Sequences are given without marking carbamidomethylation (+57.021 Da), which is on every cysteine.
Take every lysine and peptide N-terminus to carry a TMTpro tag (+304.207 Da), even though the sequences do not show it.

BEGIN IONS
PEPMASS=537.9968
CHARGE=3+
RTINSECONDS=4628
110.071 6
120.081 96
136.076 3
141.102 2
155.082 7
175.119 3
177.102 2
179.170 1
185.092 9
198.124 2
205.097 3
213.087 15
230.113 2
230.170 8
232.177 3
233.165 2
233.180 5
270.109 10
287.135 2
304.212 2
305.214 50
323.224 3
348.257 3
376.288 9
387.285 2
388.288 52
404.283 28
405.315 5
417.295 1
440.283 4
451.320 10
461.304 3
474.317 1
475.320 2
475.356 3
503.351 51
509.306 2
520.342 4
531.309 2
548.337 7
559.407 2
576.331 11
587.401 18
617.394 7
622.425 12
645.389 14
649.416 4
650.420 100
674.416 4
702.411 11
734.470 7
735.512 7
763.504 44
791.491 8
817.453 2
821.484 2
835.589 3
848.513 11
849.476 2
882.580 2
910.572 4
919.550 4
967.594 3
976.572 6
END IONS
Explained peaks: imm. F = 120.081 | internal-GP = 155.082 | internal-FG-CO = 177.102 | internal-FG = 205.097 | tag ion = 305.214 | a1+ = 376.288 | b1+ = 404.283 | y1+ = 451.320 | a2+ = 475.356 | b2+ = 503.351 | y2-NH3+ = 531.309 | y2+ = 548.337 | a3+ = 622.425 | y3+ = 645.389 | b3+ = 650.420 | y4+ = 702.411 | a4+ = 735.512 | b4+ = 763.504 | y5+ = 849.476 | a5+ = 882.580 | b5+ = 910.572 | b6+ = 967.594
Best candidate: VVFIFGPD[Dehydrated]K
Conf.: 90%
PTMs: dehydration on D8; Theoretical neutral mass: 1610.9681 Da; Mass error: +0.3 ppm; Matched intensity: 66%; Bonds covered: 8 of 8; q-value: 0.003; Protein match: Peroxiredoxin-6 (Prdx6, O35244); Position in protein: 133-141; Precursor neutral mass: 1610.969 Da; Residues the ladder does not order: none

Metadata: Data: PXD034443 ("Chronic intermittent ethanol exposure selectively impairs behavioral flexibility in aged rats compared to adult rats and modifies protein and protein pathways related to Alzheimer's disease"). Organism of origin: Rattus norvegicus. Sample details: material: hippocampus; time: aged (70 weeks old at start); tmt mix: ethanol gavage and water gavage rats; fraction: 3. Proteins were digested with trypsin. Instrument used: Q Exactive HF.